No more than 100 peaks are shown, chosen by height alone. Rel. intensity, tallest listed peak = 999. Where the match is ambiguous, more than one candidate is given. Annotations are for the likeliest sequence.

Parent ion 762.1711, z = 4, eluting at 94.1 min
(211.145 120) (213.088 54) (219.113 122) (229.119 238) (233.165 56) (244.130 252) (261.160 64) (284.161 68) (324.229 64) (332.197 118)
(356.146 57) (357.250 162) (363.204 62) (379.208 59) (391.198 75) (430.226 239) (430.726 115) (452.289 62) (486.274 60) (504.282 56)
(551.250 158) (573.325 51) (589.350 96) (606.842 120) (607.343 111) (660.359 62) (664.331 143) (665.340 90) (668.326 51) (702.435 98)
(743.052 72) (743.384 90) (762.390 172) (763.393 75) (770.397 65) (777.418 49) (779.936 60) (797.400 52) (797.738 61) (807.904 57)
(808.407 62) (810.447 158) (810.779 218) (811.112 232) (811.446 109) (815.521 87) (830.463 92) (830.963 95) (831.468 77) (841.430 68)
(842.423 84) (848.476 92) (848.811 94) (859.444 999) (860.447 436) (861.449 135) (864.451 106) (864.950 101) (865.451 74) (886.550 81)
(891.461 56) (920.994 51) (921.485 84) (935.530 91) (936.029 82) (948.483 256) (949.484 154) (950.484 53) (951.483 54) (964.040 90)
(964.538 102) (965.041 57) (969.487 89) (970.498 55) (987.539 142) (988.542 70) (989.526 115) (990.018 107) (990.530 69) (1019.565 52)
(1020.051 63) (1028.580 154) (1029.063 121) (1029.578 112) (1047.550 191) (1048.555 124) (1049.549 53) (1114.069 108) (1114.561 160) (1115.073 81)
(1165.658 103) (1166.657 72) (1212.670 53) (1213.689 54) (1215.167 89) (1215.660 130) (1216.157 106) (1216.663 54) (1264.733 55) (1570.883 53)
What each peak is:
859.444: y8
430.226: y8(2+)
987.539: y9
807.904: y16(2+)
864.451: y17(2+)
920.994: y18(2+)
989.526: y19(2+)
1215.167: y23(2+)
810.447: y23(3+)
244.130: b3
391.198: b4
504.282: b5
841.430: y8-H2O
842.423: y8-NH3
486.274: b5-H2O
363.204: a4
324.229: internal LLP
332.197: internal AFL
379.208: internal IQH
452.289: internal PIIQ
589.350: internal PIIQH
702.435: internal PIIQHI
430.726: y8(2+) iso1
808.407: y16(2+) iso1
810.779: y23(3+) iso1
811.112: y23(3+) iso2
811.446: y23(3+) iso3
860.447: y8 iso1
861.449: y8 iso2
864.950: y17(2+) iso1
865.451: y17(2+) iso2
988.542: y9 iso1
1215.660: y23(2+) iso1
1216.157: y23(2+) iso2
1216.663: y23(2+) iso3
Candidate sequences: {"TAAFLLPIIQHILAGGPDMVKPPAFTNGR": "90%"}
Calculated mass: 3044.6634 Da
Precursor mass error: -2.6 ppm
Matched intensity: 45%
Bonds covered: 10 of 28
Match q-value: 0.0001
Precursor neutral mass: 3044.655 Da
Order not shown by the fragments: T1-A3, P7-Q10, A14-V20, P22-R29
Looks chimeric with: VTTPEEIAQVATISANGDTVVGNLISDAMK, 4+, precursor 761.89. Ions: y5 551.250, y6 664.331, b7 770.397, y7 777.418, y8 891.461, y9 948.483, b9 969.487, y10 1047.550

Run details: The sample was digested using trypsin. The spectra were recorded with HCD fragmentation.